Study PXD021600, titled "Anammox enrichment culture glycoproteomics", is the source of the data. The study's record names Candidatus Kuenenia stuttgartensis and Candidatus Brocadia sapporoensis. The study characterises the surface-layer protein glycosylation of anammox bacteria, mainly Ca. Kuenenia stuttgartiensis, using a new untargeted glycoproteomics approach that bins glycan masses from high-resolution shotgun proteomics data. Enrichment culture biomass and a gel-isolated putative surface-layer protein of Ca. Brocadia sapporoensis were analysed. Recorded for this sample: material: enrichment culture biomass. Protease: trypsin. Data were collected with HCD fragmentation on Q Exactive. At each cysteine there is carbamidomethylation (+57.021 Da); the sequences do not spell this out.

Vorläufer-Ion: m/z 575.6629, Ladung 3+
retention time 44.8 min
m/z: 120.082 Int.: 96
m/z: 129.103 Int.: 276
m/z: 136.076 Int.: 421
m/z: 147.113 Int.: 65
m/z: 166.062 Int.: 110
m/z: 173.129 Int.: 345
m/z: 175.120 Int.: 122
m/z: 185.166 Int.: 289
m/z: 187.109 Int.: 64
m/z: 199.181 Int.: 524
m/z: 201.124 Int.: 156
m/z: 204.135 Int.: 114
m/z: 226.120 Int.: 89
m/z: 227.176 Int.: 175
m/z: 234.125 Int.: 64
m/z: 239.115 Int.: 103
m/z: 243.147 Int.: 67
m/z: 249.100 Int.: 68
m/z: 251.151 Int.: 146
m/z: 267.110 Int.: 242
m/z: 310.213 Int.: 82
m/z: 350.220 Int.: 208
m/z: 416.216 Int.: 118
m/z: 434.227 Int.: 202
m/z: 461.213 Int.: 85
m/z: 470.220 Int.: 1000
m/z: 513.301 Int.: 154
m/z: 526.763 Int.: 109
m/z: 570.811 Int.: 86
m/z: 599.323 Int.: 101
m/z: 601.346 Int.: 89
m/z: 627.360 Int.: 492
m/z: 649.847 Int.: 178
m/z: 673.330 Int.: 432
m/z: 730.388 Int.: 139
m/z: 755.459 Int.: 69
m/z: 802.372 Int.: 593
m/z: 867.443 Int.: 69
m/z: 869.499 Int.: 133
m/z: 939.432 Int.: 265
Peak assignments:
| m/z | ion |
|---|---|
| 175.120 | y1 +R |
| 627.360 | y5 |
| 755.459 | y6 +K |
| 869.499 | y7 +N |
| 513.301 | y9 2+ +GV |
| 570.811 | y10 2+ +N[Deamidated] |
| 599.323 | y11 2+ +G |
| 649.847 | y12 2+ +T |
| 227.176 | b2 +II |
| 310.213 | b3-H2O |
| 199.181 | a2 |
Proposed peptide: IITVTGN[Deamidated]GVNKPQNLR (0.98)
Elemental formula: C74H129N23O24 | Precursor mass error: +5.1 ppm | Explained intensity: 26% | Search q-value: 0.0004 | Taxon: Kuenenia stuttgartiensis | Stretches of unproven order: T3-V4, G8-V9, P12-L15